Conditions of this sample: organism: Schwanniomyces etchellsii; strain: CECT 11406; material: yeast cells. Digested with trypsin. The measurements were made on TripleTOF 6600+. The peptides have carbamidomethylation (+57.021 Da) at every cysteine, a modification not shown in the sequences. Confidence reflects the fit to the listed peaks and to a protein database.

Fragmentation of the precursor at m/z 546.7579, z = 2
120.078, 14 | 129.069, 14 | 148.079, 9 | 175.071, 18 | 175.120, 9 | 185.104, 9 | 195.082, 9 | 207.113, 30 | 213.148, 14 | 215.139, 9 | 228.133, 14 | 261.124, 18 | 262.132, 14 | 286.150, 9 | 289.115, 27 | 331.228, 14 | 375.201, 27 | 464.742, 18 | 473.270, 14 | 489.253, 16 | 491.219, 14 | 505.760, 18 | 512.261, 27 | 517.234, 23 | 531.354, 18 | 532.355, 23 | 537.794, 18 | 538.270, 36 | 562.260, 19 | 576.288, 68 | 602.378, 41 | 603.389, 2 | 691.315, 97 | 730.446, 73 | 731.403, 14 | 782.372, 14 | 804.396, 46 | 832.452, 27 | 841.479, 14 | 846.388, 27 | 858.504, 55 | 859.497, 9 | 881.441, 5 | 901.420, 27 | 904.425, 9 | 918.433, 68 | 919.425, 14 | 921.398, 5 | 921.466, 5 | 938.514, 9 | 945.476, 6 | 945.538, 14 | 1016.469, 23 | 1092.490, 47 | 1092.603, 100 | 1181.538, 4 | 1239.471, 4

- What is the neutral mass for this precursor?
  1091.501 Da, from (m/z − 1.00728) × 2.

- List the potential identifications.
  1. SSNLDSWQR | 99%

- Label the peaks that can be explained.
  175.07  b2
175.12  y1
261.12  a3
286.15  y2-NH3
289.12  b3
489.25  y3
517.23  b5
576.29  y4
691.32  y5
804.40  y6
901.42  y7-NH3
918.43  y7

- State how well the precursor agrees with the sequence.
  The theoretical value, m/z 546.7571, yields a relative error of +1.5 ppm.

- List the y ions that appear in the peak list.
  y1, y3, y4, y5, y6 and y7.